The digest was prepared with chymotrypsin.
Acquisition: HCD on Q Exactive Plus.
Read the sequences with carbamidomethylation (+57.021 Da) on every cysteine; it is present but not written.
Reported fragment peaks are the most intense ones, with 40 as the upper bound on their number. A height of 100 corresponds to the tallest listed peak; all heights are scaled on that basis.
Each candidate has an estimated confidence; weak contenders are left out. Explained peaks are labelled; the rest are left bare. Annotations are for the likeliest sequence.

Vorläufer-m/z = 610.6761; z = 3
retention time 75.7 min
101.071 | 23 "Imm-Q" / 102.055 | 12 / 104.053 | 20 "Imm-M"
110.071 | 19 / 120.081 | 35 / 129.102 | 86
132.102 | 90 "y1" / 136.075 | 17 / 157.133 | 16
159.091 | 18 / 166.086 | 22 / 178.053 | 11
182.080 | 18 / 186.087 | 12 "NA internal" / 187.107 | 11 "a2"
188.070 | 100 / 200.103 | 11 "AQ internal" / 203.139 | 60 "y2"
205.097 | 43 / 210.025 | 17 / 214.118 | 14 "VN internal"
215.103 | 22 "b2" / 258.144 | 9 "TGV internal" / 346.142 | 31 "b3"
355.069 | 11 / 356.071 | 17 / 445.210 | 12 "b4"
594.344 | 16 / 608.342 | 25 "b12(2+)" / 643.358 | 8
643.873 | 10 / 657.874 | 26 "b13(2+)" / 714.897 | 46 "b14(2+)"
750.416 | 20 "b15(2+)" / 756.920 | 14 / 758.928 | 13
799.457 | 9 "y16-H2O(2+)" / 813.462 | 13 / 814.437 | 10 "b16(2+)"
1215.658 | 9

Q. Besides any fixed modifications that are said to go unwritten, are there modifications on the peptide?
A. No modification to report.

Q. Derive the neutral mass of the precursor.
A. The value is 1829.006 Da, the product of (m/z − 1.00728) and 3.

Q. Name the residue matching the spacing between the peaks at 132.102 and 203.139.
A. With a residue mass of 71.037, alanine (A) matches the gap of 71.037.

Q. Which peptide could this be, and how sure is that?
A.
1. VDMVKGKSLTGVVNAQAL | 0.99

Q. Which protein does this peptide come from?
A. D-3-phosphoglycerate dehydrogenase (PHGDH, O43175), residues 304 to 321.

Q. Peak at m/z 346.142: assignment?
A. Identity of m/z 346.142: b3 - the first 3 residues (VDM), charge 1+.

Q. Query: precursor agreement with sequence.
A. The calculated m/z is 610.6766, so the error is -0.9 ppm.